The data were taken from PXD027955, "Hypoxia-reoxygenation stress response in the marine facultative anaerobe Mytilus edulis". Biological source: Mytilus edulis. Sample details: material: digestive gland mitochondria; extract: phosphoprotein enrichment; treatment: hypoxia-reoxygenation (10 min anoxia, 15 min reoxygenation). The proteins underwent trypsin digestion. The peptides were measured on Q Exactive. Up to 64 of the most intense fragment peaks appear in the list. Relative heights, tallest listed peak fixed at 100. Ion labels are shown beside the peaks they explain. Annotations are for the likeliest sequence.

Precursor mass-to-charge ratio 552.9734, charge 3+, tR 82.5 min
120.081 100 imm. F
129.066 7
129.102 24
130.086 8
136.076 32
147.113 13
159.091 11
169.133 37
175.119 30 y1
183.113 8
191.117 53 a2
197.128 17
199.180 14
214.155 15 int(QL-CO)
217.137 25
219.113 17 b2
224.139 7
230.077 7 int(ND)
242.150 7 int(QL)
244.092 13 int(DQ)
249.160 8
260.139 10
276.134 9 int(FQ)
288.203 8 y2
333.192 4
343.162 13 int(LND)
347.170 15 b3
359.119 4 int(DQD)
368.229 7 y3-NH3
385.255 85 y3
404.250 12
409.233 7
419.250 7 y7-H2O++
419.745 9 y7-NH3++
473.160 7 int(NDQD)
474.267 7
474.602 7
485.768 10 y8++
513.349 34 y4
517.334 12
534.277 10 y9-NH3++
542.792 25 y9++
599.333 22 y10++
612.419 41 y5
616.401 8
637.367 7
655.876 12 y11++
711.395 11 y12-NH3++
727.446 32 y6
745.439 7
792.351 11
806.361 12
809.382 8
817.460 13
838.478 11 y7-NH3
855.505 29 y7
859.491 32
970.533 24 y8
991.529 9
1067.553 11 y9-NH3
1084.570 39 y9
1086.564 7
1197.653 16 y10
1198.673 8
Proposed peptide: AFQLLNDQDVKPIR [near certain, 99%]
Modifications: none | Calculated mass: 1655.8995 Da | Share of listed intensity explained: 65% | Backbone bonds with an ion: 12 of 13 | Protein match: DAO (MEDL_40358, A0A8S3T6B5) | Residues: 186-199 | Measured neutral mass: 1655.898 Da | Order not shown by the fragments: A1-F2
Apparently also in the isolation window: LMNEVLSGIK (2+, m/z 552.31): y1 147.113, y4 404.250, y5 517.334, y6 616.401, y8 859.491